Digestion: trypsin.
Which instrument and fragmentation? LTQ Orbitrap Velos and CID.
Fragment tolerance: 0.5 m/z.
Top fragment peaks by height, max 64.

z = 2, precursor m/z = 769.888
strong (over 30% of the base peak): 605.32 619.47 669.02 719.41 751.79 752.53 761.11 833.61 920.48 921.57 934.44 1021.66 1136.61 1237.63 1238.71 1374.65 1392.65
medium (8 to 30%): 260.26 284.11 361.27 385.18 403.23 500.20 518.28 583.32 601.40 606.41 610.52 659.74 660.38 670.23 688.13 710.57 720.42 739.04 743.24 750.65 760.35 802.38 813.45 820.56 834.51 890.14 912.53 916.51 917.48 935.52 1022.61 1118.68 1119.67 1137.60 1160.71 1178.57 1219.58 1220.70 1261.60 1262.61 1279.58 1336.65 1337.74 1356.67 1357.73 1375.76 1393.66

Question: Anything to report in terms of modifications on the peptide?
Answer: Modifications to report: none.

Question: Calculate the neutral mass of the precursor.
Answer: Neutral mass = 2 × (m/z − 1.00728) = 1537.761 Da.

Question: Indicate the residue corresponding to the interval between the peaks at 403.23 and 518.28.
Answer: The spacing comes out at 115.05. That corresponds to aspartate (D), residue mass 115.03.

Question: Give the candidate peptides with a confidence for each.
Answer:
  TTVTDTSNNPFTIK (99%)

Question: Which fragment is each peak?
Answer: y5+ at 605.32, y12++ at 669.02, y11+ at 1237.63, y9+ at 1021.66, precursor-H2O++ at 761.11, y8+ at 920.48, y10+ at 1136.61, y11+ iso1 at 1238.71, b9+ at 934.44, y6+ at 719.41, b13-H2O+ at 1374.65, y7+ at 833.61, b13+ at 1392.65, y8+ iso1 at 921.57, y11++ or b6+ at 619.47, b13+ iso1 at 1393.66, y10+ iso1 at 1137.60, y9+ iso1 at 1022.61, b13-H2O+ iso1 at 1375.76, b9-H2O+ at 916.51, b3-H2O+ at 284.11, b12+ at 1279.58, y3+ at 361.27, b6-H2O+ at 601.40, y5+ iso1 at 606.41, y12+ at 1336.65, b5+ at 518.28, b4+ at 403.23, y11-H2O+ at 1219.58, b5-H2O+ at 500.20, y11-H2O+ iso1 at 1220.70, b8-H2O+ at 802.38, b11+ at 1178.57, y6+ iso1 at 720.42, b12-H2O+ at 1261.60, y7+ iso1 at 834.51, y2+ at 260.26, b9+ iso1 at 935.52, b4-H2O+ at 385.18, y12+ iso1 at 1337.74

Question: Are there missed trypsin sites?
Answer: None.